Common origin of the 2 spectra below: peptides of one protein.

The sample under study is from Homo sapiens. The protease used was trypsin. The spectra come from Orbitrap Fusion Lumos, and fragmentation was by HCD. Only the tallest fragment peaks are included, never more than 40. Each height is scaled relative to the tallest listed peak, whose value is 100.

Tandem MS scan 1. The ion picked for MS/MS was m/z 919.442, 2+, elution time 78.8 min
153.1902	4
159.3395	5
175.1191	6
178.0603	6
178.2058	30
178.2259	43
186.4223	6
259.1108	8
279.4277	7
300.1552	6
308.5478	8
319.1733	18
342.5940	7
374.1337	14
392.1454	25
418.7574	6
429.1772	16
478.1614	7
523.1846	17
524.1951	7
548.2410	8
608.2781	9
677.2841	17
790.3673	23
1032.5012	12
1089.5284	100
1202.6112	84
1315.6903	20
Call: EFDMILGK[GG]LENDGSR
Assignment confidence: confident
Alternatives: nothing close
Ions assigned: {"y1+": 175.12, "b2-H2O+": 259.11, "y3+": 319.17, "b3-H2O+": 374.13, "b3+": 392.15, "b4+": 523.18, "y5+": 548.24, "y6+": 677.28, "y7+": 790.37, "y8+": 1032.50, "y9+": 1089.53, "y10+": 1202.61, "y11+": 1315.69}

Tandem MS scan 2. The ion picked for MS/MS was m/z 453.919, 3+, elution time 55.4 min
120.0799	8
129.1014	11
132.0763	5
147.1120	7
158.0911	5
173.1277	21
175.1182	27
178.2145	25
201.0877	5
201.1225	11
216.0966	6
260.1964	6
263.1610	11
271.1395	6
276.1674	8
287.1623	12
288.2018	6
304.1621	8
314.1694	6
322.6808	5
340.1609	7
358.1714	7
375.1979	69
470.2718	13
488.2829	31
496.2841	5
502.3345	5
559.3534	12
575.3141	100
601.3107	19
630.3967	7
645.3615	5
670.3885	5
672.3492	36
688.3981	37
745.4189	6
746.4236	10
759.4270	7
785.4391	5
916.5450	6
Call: LK[GG]NMALSIAER
Assignment confidence: confident
Alternatives: nothing close
Ions assigned: {"y1-NH3+": 158.09, "internal LS-CO": 173.13, "y1+": 175.12, "internal AE": 201.09, "internal LS": 201.12, "y2+": 304.16, "internal IAE": 314.17, "y3-NH3+": 358.17, "y3+": 375.20, "b3+": 470.27, "y4+": 488.28, "y5+": 575.31, "b4+": 601.31, "y6-H2O+": 670.39, "b5+": 672.35, "y6+": 688.40, "y7+": 759.43, "b6+": 785.44}

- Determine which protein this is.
  Nuclear pore complex protein Nup93 (NUP93, Q8N1F7).

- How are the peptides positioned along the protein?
  EFDMILGKLENDGSR (579-593), LKNMALSIAER (663-673).

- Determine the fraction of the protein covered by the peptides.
  3% of the protein: 26 of 819 residues.